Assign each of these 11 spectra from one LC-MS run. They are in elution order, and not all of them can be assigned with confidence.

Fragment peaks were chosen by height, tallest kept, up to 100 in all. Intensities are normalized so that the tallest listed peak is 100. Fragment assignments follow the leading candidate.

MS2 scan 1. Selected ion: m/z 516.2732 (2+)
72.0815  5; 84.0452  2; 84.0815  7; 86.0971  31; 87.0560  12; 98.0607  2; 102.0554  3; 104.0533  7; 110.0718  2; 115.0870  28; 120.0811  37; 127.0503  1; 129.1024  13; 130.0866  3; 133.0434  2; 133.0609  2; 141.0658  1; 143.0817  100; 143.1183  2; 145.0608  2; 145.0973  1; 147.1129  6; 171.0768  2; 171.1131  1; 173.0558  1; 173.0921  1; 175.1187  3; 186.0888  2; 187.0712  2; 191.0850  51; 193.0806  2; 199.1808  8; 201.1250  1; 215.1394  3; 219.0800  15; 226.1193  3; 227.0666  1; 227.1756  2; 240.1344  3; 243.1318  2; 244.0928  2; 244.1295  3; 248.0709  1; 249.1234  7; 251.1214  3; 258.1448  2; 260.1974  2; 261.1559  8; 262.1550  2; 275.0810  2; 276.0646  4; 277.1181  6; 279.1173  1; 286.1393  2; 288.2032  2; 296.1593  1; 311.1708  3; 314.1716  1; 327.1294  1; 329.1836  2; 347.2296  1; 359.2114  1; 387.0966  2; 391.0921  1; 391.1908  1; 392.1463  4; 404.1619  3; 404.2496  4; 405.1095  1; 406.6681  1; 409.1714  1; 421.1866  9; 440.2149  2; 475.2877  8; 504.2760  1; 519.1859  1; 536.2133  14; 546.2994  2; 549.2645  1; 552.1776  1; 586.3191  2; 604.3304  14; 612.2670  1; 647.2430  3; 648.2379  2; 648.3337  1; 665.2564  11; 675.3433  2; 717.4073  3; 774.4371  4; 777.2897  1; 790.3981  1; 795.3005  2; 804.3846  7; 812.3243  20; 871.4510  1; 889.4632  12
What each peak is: 147.11 is y1 +K; 260.20 is y2 +I; 347.23 is y3 +S; 404.25 is y4 +G; 475.29 is y5 +A; 604.33 is y6 +E; 359.21 is y7²⁺ +I; 774.44 is y8 +G; 889.46 is y9 +N(+0.98); 143.08 is b2 +AA; 129.10 is y1-H2O; 130.09 is y1-NH3; 586.32 is y6-H2O; 871.45 is y9-H2O; 115.09 is a2; 240.13 is int GSI-H2O; 244.09 is int AN(+0.98)G; 258.14 is int GSI; 286.14 is int N(+0.98)GI; 296.16 is int IEA-H2O; 314.17 is int IEA; 329.18 is int AGSI; 84.05 is immonium E-H2O; 84.08 is immonium K-NH3; 86.10 is immonium L/I; 102.06 is immonium E
Putative peptide: AAN(+0.98)GIEAGSIK (near certain)
Formula: C43H74N12O17

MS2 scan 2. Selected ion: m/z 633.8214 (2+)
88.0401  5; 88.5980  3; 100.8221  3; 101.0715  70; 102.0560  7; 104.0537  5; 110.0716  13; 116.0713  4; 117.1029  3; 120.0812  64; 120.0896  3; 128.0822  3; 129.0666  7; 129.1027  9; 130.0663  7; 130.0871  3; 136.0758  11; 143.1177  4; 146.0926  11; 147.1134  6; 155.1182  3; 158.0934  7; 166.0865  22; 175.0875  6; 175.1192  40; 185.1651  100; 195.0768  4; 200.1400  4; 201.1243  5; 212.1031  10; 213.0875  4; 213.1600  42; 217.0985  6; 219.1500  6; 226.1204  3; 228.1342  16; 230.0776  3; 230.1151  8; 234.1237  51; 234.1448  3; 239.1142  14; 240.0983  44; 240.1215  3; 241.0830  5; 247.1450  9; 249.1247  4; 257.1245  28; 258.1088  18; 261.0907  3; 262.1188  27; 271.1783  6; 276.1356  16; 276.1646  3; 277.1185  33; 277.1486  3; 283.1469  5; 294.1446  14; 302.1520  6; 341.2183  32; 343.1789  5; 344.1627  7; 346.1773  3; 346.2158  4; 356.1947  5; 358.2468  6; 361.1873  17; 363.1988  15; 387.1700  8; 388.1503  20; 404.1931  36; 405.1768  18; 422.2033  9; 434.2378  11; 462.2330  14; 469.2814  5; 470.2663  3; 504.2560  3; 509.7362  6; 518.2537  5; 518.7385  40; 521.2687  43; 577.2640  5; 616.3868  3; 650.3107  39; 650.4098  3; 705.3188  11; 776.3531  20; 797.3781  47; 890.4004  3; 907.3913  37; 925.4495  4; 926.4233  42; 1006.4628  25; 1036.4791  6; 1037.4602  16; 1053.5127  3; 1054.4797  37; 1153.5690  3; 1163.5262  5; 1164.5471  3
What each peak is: 175.12 is y1 +R; 276.16 is y2 +T; 363.20 is y3 +S; 434.24 is y4 +A; 521.27 is y5 +S; 650.31 is y6 +E; 797.38 is y7 +F; 926.42 is y8 +Q(+0.98); 1054.48 is y9 +Q; 213.16 is b2 +LV; 341.22 is b3 +Q; 470.27 is b4 +Q(+0.98); 158.09 is y1-NH3; 1036.48 is y9-H2O; 1037.46 is y9-NH3; 518.74 is y9-H2O²⁺; 185.17 is a2; 200.14 is int VQ-CO; 228.13 is int VQ; 230.12 is int QQ(+0.98)-CO; 249.12 is int Q(+0.98)F-CO; 258.11 is int QQ(+0.98); 277.12 is int Q(+0.98)F; 405.18 is int QQ(+0.98)F; 101.07 is immonium Q; 102.06 is immonium E; 120.08 is immonium F
Putative peptide: LVQQ(+0.98)FESASTR (near certain)
Formula: C54H87N15O20

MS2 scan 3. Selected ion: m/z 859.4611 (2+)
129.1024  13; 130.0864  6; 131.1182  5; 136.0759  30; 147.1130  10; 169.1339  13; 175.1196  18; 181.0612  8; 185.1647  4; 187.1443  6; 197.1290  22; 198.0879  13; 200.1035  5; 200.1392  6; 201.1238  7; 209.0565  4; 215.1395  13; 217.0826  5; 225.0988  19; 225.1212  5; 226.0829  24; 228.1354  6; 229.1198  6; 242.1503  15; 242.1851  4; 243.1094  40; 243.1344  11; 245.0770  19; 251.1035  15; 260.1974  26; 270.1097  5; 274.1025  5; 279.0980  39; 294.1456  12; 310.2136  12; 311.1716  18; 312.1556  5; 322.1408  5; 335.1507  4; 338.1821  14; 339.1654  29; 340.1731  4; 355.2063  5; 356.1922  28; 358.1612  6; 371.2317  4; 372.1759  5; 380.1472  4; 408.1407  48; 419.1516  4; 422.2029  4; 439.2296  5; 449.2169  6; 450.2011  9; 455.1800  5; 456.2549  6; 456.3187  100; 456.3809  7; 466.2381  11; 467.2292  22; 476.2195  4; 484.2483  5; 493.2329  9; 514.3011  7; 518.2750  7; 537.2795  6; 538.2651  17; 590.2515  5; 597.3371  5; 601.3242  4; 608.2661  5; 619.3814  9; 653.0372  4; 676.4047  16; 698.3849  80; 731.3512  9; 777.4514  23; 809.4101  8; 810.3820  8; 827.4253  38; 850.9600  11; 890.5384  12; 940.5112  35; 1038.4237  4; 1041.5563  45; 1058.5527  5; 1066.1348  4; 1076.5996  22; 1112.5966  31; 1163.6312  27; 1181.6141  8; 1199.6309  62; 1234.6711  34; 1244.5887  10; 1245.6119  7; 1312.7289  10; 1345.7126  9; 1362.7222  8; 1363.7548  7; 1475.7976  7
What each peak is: 147.11 is y1 +K; 260.20 is y2 +L; 456.32 is y4 +PV; 619.38 is y5 +Y; 676.40 is y6 +G; 777.45 is y7 +T; 890.54 is y8 +I; 1076.60 is y10 +GE; 1163.63 is y11 +S; 1234.67 is y12 +A; 1362.72 is y13 +Q; 243.11 is b2 +QN; 356.19 is b3 +L; 484.25 is b4 +Q; 129.10 is y1-H2O; 130.09 is y1-NH3; 242.19 is y2-H2O; 1345.71 is y13-NH3; 225.10 is b2-H2O; 226.08 is b2-NH3; 338.18 is b3-H2O; 339.17 is b3-NH3; 466.24 is b4-H2O; 467.23 is b4-NH3; 537.28 is b5-H2O; 538.27 is b5-NH3; 810.38 is b8-H2O; 1244.59 is b12-H2O; 456.25 is a4; 169.13 is int PV-CO; 187.14 is int IT-CO; 197.13 is int PV; 200.10 is int QA; 200.14 is int NL-CO; 215.14 is int IT; 228.14 is int NL; 242.15 is int LQ; 243.13 is int EI; 274.10 is int SGE; 310.21 is int PVL; 322.14 is int TGY; 136.08 is immonium Y
Putative peptide: QNLQASGEITGYPVLK (near certain)
Formula: C76H124N20O25

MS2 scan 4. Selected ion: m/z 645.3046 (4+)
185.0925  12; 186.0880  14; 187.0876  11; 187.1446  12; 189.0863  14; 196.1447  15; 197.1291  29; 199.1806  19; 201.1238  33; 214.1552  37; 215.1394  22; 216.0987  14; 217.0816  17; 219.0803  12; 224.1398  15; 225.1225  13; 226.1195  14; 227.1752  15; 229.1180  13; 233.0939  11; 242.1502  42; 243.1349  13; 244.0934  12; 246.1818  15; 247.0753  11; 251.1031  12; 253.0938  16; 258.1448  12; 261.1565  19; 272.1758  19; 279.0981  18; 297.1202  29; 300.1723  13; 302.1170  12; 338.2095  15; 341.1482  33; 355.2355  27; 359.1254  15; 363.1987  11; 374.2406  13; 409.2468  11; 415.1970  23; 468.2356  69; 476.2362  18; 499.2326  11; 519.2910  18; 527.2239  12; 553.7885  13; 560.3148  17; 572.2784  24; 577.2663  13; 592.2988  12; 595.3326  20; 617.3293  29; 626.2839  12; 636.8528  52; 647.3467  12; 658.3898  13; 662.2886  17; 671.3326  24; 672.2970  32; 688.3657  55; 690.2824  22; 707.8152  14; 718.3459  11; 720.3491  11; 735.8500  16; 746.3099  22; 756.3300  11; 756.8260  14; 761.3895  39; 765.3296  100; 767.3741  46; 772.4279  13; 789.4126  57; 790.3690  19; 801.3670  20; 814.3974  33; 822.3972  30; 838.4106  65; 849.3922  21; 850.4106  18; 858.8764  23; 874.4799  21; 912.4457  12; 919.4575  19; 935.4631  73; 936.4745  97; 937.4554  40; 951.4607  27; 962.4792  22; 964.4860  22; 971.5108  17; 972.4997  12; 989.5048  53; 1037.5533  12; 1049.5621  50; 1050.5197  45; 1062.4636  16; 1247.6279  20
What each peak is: 246.18 is y2 +VK; 409.25 is y3 +Y; 767.37 is y6 +GDW; 838.41 is y7 +A; 935.46 is y8 +P; 468.24 is y8²⁺; 279.10 is b2 +YD; 746.31 is b6; 672.30 is b12²⁺; 707.82 is b13²⁺ +A; 765.33 is b14²⁺ +D; 577.27 is b10-H2O²⁺; 756.33 is b14-H2O²⁺; 251.10 is a2; 226.12 is int PAG; 244.09 is int GDA; 341.15 is int PAGD; 527.22 is int PAGDW; 756.83 is b14-H2O²⁺ M+1; 936.47 is y8 M+1
Putative peptide: YDSDHKPNTIGDADLPAGDWYVK isolated at M+1 (near certain)
Formula: C115H165N29O39

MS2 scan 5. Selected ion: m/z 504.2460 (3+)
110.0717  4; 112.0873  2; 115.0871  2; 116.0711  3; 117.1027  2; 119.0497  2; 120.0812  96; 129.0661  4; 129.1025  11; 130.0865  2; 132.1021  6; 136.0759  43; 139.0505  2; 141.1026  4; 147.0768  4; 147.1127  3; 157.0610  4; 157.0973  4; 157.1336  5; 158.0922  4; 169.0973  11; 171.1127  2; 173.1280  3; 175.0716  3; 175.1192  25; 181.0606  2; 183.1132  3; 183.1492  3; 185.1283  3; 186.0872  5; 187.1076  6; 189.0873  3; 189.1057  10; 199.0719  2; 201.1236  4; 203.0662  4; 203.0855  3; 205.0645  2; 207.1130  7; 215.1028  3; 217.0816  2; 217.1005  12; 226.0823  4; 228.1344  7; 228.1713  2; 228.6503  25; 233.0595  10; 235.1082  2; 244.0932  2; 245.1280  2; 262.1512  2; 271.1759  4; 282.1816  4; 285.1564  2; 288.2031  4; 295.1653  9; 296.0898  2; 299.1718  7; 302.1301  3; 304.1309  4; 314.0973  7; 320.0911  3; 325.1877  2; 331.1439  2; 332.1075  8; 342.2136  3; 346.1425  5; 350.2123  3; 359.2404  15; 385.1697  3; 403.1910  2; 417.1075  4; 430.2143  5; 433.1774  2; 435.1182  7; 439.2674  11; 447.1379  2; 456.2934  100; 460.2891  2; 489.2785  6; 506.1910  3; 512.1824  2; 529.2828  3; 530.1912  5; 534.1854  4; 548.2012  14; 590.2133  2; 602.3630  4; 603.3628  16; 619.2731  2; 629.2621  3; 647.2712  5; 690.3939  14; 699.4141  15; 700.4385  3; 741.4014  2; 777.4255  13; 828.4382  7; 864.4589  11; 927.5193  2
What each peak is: 175.12 is y1 +R; 288.20 is y2 +L; 359.24 is y3 +A; 456.29 is y4 +P; 228.65 is y4²⁺; 603.36 is y5 +F; 690.39 is y6 +S; 777.43 is y7 +S; 864.46 is y8 +S; 217.10 is b2 +LC; 346.14 is b3 +E; 433.18 is b4 +S; 548.20 is b5 +D; 647.27 is b6 +V; 158.09 is y1-NH3; 271.18 is y2-NH3; 342.21 is y3-NH3; 439.27 is y4-NH3; 530.19 is b5-H2O; 629.26 is b6-H2O; 189.11 is a2; 619.27 is a6; 141.10 is int PA-CO; 147.08 is int SS-CO; 157.06 is int SS-H2O; 157.13 is int AL-CO; 169.10 is int PA; 175.07 is int SS; 185.13 is int AL; 187.11 is int VS; 189.09 is int ES-CO; 199.07 is int ES-H2O; 203.07 is int SD; 205.06 is int CE-CO; 207.11 is int SF-CO; 215.10 is int DV; 217.08 is int ES; 233.06 is int CE; 235.11 is int SF; 245.13 is int FP; 282.18 is int PAL; 314.10 is int ESD-H2O; 320.09 is int CES; 332.11 is int ESD; 435.12 is int CESD; 112.09 is immonium R-NH3; 120.08 is immonium F
Putative peptide: LCESDVSSSFPALR (near certain)
Formula: C64H103N17O23S

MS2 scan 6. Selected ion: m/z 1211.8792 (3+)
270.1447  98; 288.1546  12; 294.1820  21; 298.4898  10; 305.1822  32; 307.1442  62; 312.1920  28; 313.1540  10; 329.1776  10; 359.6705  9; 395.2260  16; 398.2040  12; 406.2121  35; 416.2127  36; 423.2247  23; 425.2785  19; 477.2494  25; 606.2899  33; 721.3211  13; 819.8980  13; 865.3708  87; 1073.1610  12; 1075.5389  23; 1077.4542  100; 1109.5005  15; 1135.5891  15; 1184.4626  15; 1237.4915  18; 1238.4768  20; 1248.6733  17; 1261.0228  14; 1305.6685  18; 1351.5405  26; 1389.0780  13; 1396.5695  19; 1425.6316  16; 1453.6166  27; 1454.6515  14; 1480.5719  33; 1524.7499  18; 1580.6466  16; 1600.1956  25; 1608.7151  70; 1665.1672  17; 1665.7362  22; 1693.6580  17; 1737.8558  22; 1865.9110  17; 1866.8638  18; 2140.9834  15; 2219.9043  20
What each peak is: 307.14 is y2 +C(+57.02)K; 406.21 is y3 +V; 477.25 is y4 +A; 606.29 is y5 +E; 721.32 is y6 +D; 865.37 is y8 +GS; 1077.45 is y10 +PD; 1237.49 is y11 +C(+57.02); 1351.54 is y12 +N; 1480.57 is y13 +E; 1693.66 is y15 +NV; 1396.57 is y24²⁺; 1608.72 is y28²⁺; 288.15 is b3 +STV; 416.21 is b4 +Q; 1600.20 is y28-NH3²⁺; 270.14 is b3-H2O; 398.20 is b4-H2O; 294.18 is int PTL-H2O; 312.19 is int PTL; 425.28 is int PTLI
Putative peptide: STVQPTLIC(+57.02)LTAQHLC(+57.02)DNVENC(+57.02)PDGSDEAVC(+57.02)K isolated at M+2 (very likely)
Formula: C147H239N43O56S4

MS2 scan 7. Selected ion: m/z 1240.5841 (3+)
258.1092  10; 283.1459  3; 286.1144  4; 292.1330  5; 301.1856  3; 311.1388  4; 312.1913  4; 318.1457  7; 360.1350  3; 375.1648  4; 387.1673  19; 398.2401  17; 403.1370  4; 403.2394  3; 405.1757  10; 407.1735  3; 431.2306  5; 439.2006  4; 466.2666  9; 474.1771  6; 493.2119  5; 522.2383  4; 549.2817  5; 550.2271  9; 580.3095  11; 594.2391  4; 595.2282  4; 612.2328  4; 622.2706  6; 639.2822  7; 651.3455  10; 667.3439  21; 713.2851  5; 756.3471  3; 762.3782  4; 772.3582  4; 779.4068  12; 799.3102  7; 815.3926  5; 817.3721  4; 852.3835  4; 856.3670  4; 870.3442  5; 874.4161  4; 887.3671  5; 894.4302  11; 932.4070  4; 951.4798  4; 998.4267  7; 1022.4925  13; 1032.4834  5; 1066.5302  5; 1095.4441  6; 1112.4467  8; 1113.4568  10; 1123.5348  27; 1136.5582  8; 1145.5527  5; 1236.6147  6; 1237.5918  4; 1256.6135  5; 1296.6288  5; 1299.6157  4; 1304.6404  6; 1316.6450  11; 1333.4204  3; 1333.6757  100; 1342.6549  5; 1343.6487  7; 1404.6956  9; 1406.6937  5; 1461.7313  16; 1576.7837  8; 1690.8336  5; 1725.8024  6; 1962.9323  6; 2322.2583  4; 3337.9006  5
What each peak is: 466.27 is y4; 580.31 is y5 +N; 651.35 is y6 +A; 779.41 is y7 +Q; 894.43 is y8 +D; 1022.49 is y9 +Q; 1123.53 is y10 +T; 1236.61 is y11 +L; 1333.68 is y12 +P; 667.34 is y12²⁺; 1404.70 is y13 +A; 1461.73 is y14 +G; 1576.78 is y15 +N(+0.98); 1962.93 is y19; 1032.48 is y20²⁺ +T; 258.11 is b2 +EQ; 405.18 is b3 +F; 639.28 is b5 +YA; 799.31 is b6 +C(+57.02); 870.34 is b7 +A; 1112.45 is b9 +QN; 762.38 is y7-NH3; 439.20 is y8-NH3²⁺; 1316.65 is y12-NH3; 1136.56 is y22-H2O²⁺; 387.17 is b3-H2O; 550.23 is b4-H2O; 283.15 is int FY-CO; 311.14 is int FY; 312.19 is int PLT; 318.15 is int PYG; 360.14 is int C(+57.02)AQ; 375.16 is int NPY; 431.23 is int PYGL; 474.18 is int C(+57.02)AQN; 1113.46 is b9 M+1
Putative peptide: EQFYAC(+57.02)AQNPYGLLTGTNNN(+0.98)GAPLTQDQANGYVK isolated at M+1 (likely); EQFYAC(+57.02)AQNPYGLLTGTN(+0.98)NNGAPLTQDQANGYVK isolated at M+1 (long shot)

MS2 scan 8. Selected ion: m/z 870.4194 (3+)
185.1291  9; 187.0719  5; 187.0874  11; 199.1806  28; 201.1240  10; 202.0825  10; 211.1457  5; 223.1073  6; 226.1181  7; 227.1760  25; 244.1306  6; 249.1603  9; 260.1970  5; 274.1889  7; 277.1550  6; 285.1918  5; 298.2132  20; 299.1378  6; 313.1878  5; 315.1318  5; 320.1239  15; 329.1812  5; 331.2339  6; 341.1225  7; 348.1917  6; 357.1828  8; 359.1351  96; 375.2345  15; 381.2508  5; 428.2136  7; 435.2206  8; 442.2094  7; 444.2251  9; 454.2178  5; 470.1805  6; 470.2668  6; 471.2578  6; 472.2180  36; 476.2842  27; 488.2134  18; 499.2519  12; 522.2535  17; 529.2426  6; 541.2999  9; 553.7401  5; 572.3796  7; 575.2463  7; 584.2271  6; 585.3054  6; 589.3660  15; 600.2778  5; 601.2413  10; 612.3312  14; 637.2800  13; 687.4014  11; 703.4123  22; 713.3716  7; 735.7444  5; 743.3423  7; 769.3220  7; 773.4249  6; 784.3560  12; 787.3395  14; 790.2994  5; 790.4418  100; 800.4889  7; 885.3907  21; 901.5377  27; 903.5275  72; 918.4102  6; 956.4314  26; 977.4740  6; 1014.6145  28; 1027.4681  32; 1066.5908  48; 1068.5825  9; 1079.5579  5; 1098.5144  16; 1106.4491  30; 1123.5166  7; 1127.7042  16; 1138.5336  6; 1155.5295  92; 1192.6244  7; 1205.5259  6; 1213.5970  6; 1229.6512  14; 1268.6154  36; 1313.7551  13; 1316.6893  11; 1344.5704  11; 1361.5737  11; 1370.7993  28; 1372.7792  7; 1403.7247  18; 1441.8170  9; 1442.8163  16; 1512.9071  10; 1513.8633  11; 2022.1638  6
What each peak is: 274.19 is y2 +VR; 375.23 is y3 +T; 476.28 is y4 +T; 589.37 is y5 +L; 703.41 is y6 +N; 790.44 is y7 +S; 903.53 is y8 +L; 1066.59 is y9 +Y; 1229.65 is y10 +Y; 1316.69 is y11 +S; 1403.72 is y12 +S; 787.34 is b8; 1106.45 is b11 +FGD; 1205.53 is b12 +V; 773.42 is y7-NH3; 341.12 is b3-NH3; 601.24 is b6-H2O; 769.32 is b8-H2O; 1361.57 is b14-H2O; 320.12 is int FGD; 329.18 is int NLT; 488.21 is int PAFGD
Putative peptide: WGNSSSPAFGDVSSYYLSNLTTVR isolated at M+1 (near certain)
Formula: C116H170N30O39

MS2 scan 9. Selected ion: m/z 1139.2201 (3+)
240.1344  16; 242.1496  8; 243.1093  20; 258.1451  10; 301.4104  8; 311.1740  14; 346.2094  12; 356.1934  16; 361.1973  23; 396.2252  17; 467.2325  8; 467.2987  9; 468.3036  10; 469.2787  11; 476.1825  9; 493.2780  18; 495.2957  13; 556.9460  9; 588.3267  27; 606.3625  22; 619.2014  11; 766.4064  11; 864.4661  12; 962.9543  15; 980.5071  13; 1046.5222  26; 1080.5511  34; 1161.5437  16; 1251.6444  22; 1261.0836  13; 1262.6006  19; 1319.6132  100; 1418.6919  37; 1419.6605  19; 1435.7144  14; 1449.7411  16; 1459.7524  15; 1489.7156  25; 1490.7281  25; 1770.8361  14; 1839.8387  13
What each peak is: 361.20 is y2 +WR; 588.33 is y4 +NL; 1046.52 is y8; 1161.54 is y9 +D; 1262.60 is y10 +T; 1319.61 is y11 +G; 1418.69 is y12 +V; 1489.72 is y13 +A; 1080.55 is b9; 962.95 is b16²⁺; 240.13 is int VGT-H2O; 242.15 is int QL; 258.15 is int VGT; 356.19 is int QIN; 469.28 is int QINL; 1490.73 is y13 M+1
Putative peptide: TLVTDLHWNPFDDEQLAVGTDC(+57.02)GQINLWR isolated at M+2 (very likely)
Formula: C151H225N41O48S

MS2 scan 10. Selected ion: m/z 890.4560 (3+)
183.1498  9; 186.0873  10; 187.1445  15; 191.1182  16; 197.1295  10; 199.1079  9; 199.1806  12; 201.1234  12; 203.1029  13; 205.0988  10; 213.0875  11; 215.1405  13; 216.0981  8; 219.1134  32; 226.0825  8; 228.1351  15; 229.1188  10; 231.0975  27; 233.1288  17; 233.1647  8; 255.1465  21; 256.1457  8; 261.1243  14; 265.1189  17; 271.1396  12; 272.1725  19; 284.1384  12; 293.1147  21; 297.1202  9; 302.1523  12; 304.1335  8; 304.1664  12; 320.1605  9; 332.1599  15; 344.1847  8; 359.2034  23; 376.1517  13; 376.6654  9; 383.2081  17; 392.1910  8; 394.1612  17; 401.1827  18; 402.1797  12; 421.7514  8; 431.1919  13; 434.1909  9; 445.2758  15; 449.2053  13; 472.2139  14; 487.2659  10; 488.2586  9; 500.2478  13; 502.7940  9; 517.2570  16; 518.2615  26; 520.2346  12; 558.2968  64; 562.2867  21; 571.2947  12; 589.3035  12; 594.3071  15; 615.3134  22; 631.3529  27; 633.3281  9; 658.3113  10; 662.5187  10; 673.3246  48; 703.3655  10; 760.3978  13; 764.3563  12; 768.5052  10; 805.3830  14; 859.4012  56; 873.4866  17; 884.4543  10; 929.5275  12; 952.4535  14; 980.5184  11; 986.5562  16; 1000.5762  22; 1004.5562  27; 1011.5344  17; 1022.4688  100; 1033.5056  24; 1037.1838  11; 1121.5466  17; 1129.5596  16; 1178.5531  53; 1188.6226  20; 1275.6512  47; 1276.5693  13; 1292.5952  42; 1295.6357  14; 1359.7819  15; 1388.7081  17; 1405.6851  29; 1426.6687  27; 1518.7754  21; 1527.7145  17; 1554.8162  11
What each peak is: 272.17 is y2 +PR; 359.20 is y3 +S; 487.27 is y4 +Q; 558.30 is y5 +A; 673.32 is y6 +D; 859.40 is y7 +W; 1022.47 is y8 +Y; 1121.55 is y9 +V; 1178.55 is y10 +G; 1292.60 is y11 +N; 1405.69 is y12 +I; 1518.78 is y13 +I; 219.11 is b2 +FA; 320.16 is b3 +T; 449.21 is b4 +E; 562.29 is b5 +I; 633.33 is b6 +A; 255.15 is y2-NH3; 271.14 is y5-NH3²⁺; 302.15 is b3-H2O; 431.19 is b4-H2O; 615.31 is b6-H2O; 1033.51 is b10-H2O; 191.12 is a2; 884.45 is precursor-NH3³⁺; 332.16 is int APY; 518.26 is int PYASV
Putative peptide: FATEIAPYASVIINGVYWDAQSPR isolated at M+1 (near certain)
Formula: C124H182N30O36

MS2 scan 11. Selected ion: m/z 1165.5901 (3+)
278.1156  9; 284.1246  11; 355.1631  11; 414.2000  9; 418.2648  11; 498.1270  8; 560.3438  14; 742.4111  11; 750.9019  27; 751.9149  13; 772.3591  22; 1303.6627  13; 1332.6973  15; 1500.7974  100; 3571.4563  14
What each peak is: 418.26 is y4; 560.34 is y6 +AA; 1332.70 is y13; 1500.80 is y15 +PA; 750.90 is y15²⁺; 278.12 is int YN; 284.12 is int PAD; 355.16 is int PEQ; 414.20 is int NLAD
Putative peptide: STPEQGFNVTLEYNLADLPADTTDLVQAASALK isolated at M+2 (toss-up)

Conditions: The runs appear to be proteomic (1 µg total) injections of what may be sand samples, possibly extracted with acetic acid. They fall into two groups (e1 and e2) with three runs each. Enzyme: trypsin. Dissociation method: HCD.